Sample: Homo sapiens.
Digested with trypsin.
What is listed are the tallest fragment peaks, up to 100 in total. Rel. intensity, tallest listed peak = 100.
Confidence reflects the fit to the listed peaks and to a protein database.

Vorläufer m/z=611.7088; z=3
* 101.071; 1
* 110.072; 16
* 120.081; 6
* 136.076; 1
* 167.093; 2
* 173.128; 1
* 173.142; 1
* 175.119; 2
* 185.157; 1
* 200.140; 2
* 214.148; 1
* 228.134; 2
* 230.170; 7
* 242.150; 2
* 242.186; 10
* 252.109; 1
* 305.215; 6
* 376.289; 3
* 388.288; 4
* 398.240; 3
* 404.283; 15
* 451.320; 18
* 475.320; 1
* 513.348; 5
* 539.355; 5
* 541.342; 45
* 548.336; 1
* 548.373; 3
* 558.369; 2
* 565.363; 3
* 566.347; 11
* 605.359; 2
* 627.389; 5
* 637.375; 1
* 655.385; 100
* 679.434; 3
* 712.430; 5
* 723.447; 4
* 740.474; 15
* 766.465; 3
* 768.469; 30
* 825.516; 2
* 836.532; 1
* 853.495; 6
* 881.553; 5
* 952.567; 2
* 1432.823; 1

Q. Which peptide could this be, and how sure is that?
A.
1. [TMTpro]-VHNLLVSSLDK[TMTpro] 0.99

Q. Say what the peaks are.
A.
m/z 110.072: H immonium
m/z 200.140: int. NL-CO
m/z 228.134: int. NL
m/z 252.109: int. HN
m/z 305.215: whole tag
m/z 376.289: a1
m/z 404.283: b1
m/z 451.320: y1
m/z 513.348: a2
m/z 541.342: b2
m/z 548.336: y2-H2O
m/z 566.347: y2
m/z 627.389: a3
m/z 637.375: b3-H2O
m/z 655.385: b3
m/z 679.434: y3
m/z 740.474: a4
m/z 766.465: y4
m/z 768.469: b4
m/z 853.495: y5
m/z 881.553: b5
m/z 952.567: y6

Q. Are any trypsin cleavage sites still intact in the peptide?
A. No missed sites.

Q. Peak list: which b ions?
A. b1, b2, b3, b4 and b5.

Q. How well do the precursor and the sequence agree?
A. With a calculated m/z of 611.7078, the error comes to +1.6 ppm.

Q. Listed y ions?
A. y1, y2, y3, y4, y5 and y6.